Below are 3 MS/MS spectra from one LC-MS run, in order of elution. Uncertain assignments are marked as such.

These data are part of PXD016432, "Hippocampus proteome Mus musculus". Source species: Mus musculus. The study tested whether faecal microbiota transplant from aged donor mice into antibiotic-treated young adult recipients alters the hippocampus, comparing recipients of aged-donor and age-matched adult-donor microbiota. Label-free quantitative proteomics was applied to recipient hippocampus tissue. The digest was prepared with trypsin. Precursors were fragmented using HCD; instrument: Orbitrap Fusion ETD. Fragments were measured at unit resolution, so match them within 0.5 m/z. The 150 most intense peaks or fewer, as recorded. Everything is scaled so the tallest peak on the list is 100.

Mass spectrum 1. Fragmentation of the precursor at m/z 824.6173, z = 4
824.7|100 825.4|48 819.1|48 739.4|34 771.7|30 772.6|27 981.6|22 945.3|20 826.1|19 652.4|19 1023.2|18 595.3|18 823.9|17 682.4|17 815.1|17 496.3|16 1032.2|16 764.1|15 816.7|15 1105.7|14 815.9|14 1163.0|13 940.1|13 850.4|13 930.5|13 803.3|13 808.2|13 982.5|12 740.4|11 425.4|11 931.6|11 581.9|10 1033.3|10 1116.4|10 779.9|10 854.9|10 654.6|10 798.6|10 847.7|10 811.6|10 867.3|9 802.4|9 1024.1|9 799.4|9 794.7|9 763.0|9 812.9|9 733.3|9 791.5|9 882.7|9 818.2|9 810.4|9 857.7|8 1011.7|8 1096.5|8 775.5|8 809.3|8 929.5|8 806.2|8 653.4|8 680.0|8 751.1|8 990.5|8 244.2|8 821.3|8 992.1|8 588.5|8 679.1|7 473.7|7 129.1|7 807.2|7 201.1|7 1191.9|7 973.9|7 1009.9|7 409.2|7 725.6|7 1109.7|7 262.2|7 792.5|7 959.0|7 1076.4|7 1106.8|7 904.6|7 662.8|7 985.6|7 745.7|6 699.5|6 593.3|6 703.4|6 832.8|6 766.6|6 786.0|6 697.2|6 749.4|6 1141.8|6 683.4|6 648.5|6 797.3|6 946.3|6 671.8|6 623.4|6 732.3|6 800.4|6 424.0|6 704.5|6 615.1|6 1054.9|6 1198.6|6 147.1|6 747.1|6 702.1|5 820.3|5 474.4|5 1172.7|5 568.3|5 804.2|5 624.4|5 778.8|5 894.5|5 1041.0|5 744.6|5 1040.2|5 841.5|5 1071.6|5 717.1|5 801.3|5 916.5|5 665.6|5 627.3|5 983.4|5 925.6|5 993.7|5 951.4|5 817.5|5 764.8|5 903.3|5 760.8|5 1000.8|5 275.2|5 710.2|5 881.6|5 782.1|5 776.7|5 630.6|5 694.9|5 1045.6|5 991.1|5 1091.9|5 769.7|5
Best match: MTVAHM[+57.0215]WFDNQIHEADTTENQSGVSFDK
Confidence in the match: outside chance
Other possibilities: [+57.0215]-MTVAHMWFDNQIHEADTTENQSGVSFDK (outside chance); MTVAHMWFDNQIH[+57.0215]EADTTENQSGVSFDK (outside chance); MTVAHMWFD[+57.0215]NQIHEADTTENQSGVSFDK (outside chance)
Positional isomers that this scan does not fully resolve.
Peaks accounted for for the first candidate: 129.1 y1-H2O | 147.1 y1 | 244.2 y2-H2O | 262.2 y2 | 409.2 y3 | 496.3 y4 | 595.3 y5 | 652.4 y6 | 653.4 y6 isotope | 739.4 y7 | 740.4 y7 isotope | 867.3 y8 | 981.6 y9 | 982.5 y9 isotope

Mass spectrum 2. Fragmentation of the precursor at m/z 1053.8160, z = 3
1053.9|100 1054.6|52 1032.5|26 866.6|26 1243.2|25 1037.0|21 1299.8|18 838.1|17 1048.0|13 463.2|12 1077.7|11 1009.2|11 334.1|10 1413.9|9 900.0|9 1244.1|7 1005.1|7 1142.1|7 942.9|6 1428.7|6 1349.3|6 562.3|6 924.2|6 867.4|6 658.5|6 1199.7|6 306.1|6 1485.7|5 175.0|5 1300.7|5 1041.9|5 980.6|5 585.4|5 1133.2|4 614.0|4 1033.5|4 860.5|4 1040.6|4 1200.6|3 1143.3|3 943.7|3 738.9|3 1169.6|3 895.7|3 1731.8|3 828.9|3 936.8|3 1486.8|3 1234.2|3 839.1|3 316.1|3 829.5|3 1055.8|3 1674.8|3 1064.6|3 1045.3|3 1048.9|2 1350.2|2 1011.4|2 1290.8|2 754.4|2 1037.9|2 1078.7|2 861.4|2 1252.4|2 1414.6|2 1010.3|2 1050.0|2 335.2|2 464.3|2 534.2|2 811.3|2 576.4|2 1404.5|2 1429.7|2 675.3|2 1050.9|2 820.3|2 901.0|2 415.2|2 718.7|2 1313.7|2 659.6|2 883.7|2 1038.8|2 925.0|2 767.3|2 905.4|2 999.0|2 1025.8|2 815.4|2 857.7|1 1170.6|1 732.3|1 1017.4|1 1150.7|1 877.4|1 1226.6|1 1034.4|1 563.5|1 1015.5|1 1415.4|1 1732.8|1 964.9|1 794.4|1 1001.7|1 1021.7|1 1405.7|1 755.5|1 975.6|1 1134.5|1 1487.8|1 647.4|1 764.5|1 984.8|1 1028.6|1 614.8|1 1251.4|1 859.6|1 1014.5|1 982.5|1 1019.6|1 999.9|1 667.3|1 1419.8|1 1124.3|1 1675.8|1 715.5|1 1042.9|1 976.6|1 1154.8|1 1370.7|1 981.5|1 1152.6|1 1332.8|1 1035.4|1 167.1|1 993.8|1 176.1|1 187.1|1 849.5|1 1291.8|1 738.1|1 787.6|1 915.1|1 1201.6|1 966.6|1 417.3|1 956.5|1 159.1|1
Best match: FWEVISDEHGIDPTGSYH[+57.0215]GDSDLQLER
Confidence in the match: uncertain
Other possibilities: FWEVISDEHGID[+57.0215]PTGSYHGDSDLQLER (outside chance)
Positional isomers that this scan does not fully resolve.
Peaks accounted for for the first candidate: 159.1 immonium W | 175.0 y1 | 306.1 a2 | 316.1 b2-H2O | 334.1 b2 | 417.3 y3 | 463.2 b3 | 464.3 b3 isotope | 562.3 b4 | 563.5 b4 isotope | 614.0 y10^2+ | 658.5 y5 | 659.6 y5 isotope | 675.3 b5 | 738.9 y12^2+ | 754.4 b13-H2O^2+ | 860.5 y7 | 861.4 y7 isotope | 866.6 y15^2+ | 877.4 b7 | 900.0 y24^3+ | 924.2 y16^2+ | 942.9 y25^3+ | 975.6 y8 | 980.6 y17^2+ | 1005.1 y26^3+ | 1009.2 y18^2+ | 1014.5 y9-H2O | 1015.5 y9-NH3 | 1032.5 y9 | 1033.5 y9 isotope | 1048.0 parent-H2O^3+ | 1064.6 b18^2+ | 1077.7 y19^2+ | 1133.2 y20-H2O^2+ | 1142.1 y20^2+ | 1199.7 y21^2+ | 1226.6 y10 | 1234.2 y22-H2O^2+ | 1243.2 y22^2+ | 1290.8 y23-H2O^2+ | 1299.8 y23^2+ | 1313.7 b11 | 1349.3 y24^2+ | 1413.9 y25^2+ | 1731.8 y15 | 1732.8 y15 isotope

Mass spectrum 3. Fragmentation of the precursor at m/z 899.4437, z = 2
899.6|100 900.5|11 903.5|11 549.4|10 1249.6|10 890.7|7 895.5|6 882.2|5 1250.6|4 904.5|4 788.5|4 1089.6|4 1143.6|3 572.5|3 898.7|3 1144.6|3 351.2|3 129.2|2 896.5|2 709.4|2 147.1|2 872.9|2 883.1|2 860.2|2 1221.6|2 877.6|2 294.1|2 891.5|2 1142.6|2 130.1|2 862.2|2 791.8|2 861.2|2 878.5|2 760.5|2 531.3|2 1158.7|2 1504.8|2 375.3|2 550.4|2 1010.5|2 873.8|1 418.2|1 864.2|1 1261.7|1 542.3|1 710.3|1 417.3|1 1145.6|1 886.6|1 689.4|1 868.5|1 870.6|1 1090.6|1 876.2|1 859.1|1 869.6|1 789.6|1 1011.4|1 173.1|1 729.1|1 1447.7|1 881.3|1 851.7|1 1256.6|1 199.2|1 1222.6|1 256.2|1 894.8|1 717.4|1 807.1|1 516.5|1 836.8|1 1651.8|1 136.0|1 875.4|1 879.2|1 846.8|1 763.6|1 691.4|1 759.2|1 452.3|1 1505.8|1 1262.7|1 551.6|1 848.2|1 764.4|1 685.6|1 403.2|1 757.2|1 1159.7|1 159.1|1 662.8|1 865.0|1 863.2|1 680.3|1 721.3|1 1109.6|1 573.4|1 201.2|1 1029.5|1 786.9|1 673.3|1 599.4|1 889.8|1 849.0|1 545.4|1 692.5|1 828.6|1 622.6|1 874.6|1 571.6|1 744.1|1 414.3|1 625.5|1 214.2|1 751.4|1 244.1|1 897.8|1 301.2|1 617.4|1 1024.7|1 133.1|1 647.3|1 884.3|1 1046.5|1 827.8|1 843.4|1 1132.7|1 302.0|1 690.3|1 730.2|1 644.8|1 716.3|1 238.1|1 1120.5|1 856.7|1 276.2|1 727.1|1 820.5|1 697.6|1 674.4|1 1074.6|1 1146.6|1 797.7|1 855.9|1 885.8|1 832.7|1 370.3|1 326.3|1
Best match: [+57.0215]-RSIQFVDWC[+57.0215]PTGFK
Confidence in the match: uncertain
Peaks accounted for: 129.2 y1-H2O | 147.1 y1 | 159.1 immonium W | 214.2 b1 | 276.2 y2-H2O | 294.1 y2 | 301.2 b2 | 351.2 y3 | 414.3 b3 | 452.3 y4 | 531.3 y5-H2O | 542.3 b4 | 549.4 y5 | 550.4 y5 isotope | 689.4 b5 | 690.3 b5 isotope | 691.4 y6-H2O | 709.4 y6 | 760.5 a6 | 788.5 b6 | 789.6 b6 isotope | 890.7 parent-H2O^2+ | 895.5 y7 | 896.5 y7 isotope | 903.5 b7 | 904.5 b7 isotope | 1010.5 y8 | 1011.4 y8 isotope | 1089.6 b8 | 1090.6 b8 isotope | 1109.6 y9 | 1221.6 a9 | 1249.6 b9 | 1250.6 b9 isotope | 1256.6 y10 | 1447.7 b11 | 1504.8 b12 | 1505.8 b12 isotope | 1651.8 b13